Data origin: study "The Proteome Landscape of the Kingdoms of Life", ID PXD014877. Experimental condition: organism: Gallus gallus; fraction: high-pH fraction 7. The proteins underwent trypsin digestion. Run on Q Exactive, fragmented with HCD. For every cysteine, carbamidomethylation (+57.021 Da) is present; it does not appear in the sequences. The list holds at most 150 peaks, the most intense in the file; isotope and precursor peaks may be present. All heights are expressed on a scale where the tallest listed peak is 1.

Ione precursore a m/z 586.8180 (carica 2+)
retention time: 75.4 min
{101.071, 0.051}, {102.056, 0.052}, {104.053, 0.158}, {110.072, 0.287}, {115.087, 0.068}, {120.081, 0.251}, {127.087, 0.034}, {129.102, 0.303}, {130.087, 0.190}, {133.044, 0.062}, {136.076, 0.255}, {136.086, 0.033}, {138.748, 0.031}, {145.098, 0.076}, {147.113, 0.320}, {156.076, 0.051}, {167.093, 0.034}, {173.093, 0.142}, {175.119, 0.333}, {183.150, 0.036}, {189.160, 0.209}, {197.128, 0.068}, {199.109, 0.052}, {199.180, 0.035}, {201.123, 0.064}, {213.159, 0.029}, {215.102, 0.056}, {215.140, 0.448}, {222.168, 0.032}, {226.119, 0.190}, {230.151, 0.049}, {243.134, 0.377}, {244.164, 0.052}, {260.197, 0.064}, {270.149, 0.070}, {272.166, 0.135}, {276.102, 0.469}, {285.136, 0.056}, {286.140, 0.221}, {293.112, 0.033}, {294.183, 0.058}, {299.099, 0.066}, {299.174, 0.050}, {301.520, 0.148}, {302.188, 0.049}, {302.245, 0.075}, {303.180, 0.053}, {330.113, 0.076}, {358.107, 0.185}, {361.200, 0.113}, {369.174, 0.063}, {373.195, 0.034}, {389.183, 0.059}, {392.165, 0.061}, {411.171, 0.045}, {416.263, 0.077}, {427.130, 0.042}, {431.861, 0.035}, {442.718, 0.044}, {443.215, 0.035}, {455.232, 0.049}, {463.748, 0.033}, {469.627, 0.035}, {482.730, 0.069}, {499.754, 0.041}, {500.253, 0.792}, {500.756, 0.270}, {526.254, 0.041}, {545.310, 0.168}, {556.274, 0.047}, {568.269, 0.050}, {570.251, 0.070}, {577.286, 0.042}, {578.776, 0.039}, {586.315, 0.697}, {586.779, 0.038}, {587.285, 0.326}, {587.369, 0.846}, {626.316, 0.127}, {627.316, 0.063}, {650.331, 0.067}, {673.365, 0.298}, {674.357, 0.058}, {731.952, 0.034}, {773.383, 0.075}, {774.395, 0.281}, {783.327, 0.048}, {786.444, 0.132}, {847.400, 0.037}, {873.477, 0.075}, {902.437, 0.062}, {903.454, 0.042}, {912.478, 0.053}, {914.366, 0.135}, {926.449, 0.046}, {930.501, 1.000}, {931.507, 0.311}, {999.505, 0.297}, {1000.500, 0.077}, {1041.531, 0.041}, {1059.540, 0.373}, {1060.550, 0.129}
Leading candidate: IEGSLQELQR
Est. probability: 99%
Other possibilities: n/a
Monoisotopic mass: 1171.6197 Da
Error: +1.5 ppm
Explained intensity: 28%
Organism: Gallus gallus
Fragment ions:
mz,ion
175.119,y1
303.180,y2
416.263,y3
545.310,y4
673.365,y5
786.444,y6
873.477,y7
930.501,y8
1059.540,y9
243.134,b2
912.478,y8-H2O
1041.531,y9-H2O
369.174,b4-H2O
215.140,a2
101.071,imm(Q)
102.056,imm(E)
931.507,y8+i
1060.550,y9+i